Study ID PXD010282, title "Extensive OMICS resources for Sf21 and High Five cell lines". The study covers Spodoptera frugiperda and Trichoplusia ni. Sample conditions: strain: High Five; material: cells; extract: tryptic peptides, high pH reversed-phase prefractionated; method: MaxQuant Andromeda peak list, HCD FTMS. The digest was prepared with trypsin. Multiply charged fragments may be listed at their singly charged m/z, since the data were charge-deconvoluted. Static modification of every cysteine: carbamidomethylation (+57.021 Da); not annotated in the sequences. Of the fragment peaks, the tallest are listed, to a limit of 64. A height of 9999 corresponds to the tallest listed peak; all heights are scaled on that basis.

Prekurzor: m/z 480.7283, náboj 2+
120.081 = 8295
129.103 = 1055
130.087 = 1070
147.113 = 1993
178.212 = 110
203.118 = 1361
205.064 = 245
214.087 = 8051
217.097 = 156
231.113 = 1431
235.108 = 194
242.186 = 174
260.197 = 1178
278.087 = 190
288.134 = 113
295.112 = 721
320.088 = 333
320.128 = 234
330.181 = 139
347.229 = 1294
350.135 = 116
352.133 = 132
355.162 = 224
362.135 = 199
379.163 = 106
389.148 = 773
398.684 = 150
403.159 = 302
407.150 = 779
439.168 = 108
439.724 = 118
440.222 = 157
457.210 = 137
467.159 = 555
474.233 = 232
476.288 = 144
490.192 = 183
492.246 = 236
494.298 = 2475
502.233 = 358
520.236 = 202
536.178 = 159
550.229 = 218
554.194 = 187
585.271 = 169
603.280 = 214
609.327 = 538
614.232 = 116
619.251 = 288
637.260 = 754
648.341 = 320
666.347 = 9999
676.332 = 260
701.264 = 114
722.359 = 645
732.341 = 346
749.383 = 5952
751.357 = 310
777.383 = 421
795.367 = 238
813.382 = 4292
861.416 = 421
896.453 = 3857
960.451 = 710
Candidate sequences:
  FM[+15.9949]GDFSLK (confidence 99%)
Modified residues: oxidation on M2
Calculated monoisotopic mass: 959.4423 Da
Backbone bonds with an ion: 7 of 7
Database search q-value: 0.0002
Protein match: ATP-binding cassette sub-family E member 1 (LOC113499473, A0A7E5W6B3)
Location: 364-371
Species: Trichoplusia ni
Measured neutral mass: 959.442 Da
Explained peaks:
120.08 → immonium F
129.10 → y1-H2O
130.09 → y1-NH3
147.11 → y1
205.06 → M[+15.9949]G internal
217.10 → FS-H2O internal
231.11 → b2-CH4SO
235.11 → FS internal
242.19 → y2-H2O
260.20 → y2
288.13 → b3-CH4SO
295.11 → b2
347.23 → y3
350.14 → DFS internal
352.13 → b3
398.68 → y7-NH3^2
403.16 → b4-CH4SO
439.17 → a4
467.16 → b4
476.29 → y4-H2O
494.30 → y4
550.23 → b5-CH4SO
609.33 → y5
614.23 → b5
637.26 → b6-CH4SO
648.34 → y6-H2O
666.35 → y6
701.26 → b6
749.38 → y7-CH4SO
795.37 → y7-H2O
813.38 → y7
960.45 → p